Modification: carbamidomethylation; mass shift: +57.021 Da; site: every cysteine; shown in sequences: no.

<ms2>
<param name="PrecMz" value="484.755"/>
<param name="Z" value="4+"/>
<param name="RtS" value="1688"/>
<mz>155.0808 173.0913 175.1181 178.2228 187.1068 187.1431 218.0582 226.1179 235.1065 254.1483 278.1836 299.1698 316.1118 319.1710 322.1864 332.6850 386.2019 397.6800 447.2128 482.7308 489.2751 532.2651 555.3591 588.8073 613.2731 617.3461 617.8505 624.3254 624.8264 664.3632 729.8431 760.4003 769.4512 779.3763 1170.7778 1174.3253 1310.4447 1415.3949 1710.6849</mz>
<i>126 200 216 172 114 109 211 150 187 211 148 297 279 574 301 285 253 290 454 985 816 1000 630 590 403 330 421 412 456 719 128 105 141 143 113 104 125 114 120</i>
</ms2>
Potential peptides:
* EQRGDAHVAVLAAEGISGR (near certain)
Modified residues: none | Intensity explained: 47% | Cleavages seen: 9 of 18 | Precursor neutral mass: 1934.991 Da | Order not shown by the fragments: E1-H7, A13-E14, G15-I16, S17-G18
Matched peaks:
ion	m/z
b10(2+)	532.2651
b9(2+)	482.7308
y5	489.2751
b11(2+)	588.8073
y3	319.1710
b12(2+) 13C	624.8264
b8(2+)	447.2128
b12(2+)	624.3254
b7(2+)	397.6800
y1	175.1181

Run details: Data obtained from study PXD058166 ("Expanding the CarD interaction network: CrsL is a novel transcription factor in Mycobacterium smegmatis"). This one is from Mycolicibacterium smegmatis. Sample conditions: material: cells; genotype: wild type (untagged); time: stationary phase (24 h); medium: Middlebrook 7H9 with 0.2% glycerol and 0.05% Tween 80; extract: anti-FLAG immunoprecipitation eluate. The proteins underwent trypsin digestion. Spectra from Orbitrap Fusion Lumos, fragmentation method HCD.